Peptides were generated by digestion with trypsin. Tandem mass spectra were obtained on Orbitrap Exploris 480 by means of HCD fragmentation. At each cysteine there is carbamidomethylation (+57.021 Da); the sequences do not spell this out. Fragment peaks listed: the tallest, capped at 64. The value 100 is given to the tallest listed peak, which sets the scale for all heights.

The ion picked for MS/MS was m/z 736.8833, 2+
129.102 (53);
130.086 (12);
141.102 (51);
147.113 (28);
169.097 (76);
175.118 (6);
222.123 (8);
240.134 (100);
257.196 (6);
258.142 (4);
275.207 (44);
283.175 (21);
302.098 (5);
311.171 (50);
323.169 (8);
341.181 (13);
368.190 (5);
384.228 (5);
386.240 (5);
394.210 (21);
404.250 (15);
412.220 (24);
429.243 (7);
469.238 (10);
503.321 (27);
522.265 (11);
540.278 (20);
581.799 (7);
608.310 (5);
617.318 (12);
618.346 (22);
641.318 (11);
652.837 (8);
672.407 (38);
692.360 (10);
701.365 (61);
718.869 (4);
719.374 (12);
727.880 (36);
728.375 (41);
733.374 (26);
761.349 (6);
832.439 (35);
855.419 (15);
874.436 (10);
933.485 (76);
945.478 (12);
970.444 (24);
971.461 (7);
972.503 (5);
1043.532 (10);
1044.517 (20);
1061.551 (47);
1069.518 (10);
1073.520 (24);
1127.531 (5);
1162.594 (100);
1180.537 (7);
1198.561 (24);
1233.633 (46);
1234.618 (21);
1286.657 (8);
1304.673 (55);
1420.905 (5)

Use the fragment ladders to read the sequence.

The neutral mass of the precursor (m/z 736.8833, 2+) is 1471.752 Da.

y ions, from the C-terminus, starting at water plus a proton (19.018):
y1 147.113: +128.095 = K
y2 275.207: +128.094 = K
y3 404.250: +129.043 = E
y4 503.321: +99.071 = V
y5 618.346: +115.025 = D
y6 733.374: +115.028 = D
y7 832.439: +99.065 = V
y8 933.485: +101.046 = T
y9 1061.551: +128.066 = Q
y10 1162.594: +101.043 = T
y11 1233.633: +71.039 = A
y12 1304.673: +71.040 = A
The gap from the last y ion to the whole peptide (MH+) is 168.09, which corresponds to possibly A + P (order not shown)

b series, read from the N-terminus, starting from a proton (1.007):
b2 169.097: +168.090 = possibly A + P (order not shown)
b3 240.134: +71.037 = A
b4 311.171: +71.037 = A
b5 412.220: +101.049 = T
b6 540.278: +128.058 = Q
b7 641.318: +101.040 = T
b9 855.419: +214.101 = possibly D + V (order not shown)
b10 970.444: +115.025 = D
b11 1069.518: +99.074 = V
b12 1198.561: +129.043 = E
The gap from the last b ion to the whole peptide (MH+, less water) is 256.19, which corresponds to maybe K + K

Result: (168.090 Da)AATQTVDDVEKK, incomplete where a mass is shown.

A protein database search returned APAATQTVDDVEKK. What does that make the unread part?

AP weighs 168.090, for the gap of 168.090.
Calculated mass 1471.752 Da; observed 1471.752 Da.

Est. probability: 99%
Peak identities:
ion	m/z
b(3)	240.13
y(10)	1162.59
b(2)	169.10
y(8)	933.49
y(13) 2+	701.37
y(12)	1304.67
y(1)-H2O	129.10
a(2)	141.10
b(4)	311.17
y(9)	1061.55
y(11)	1233.63
y(2)	275.21
parent-NH3 2+	728.38
parent-H2O 2+	727.88
y(7)	832.44
y(1)	147.11
y(4)	503.32
y(6)	733.37
b(12)	1198.56
b(5)	412.22
b(10)	970.44
y(5)	618.35
b(5)-H2O	394.21
a(4)	283.18
y(9)-NH3	1044.52
b(6)	540.28
y(3)	404.25
b(9)	855.42
PAAT internal	341.18
y(1)-NH3	130.09
y(11) 2+	617.32
b(6)-H2O	522.27
b(7)	641.32
y(9)-H2O	1043.53
b(11)	1069.52
PAATQ internal	469.24
y(13)-H2O 2+	692.36
b(3)-H2O	222.12
y(12) 2+	652.84
y(12)-H2O	1286.66
y(10) 2+	581.80
b(12)-H2O	1180.54
y(2)-H2O	257.20
y(3)-H2O	386.24
y(11)-H2O 2+	608.31
EK internal	258.14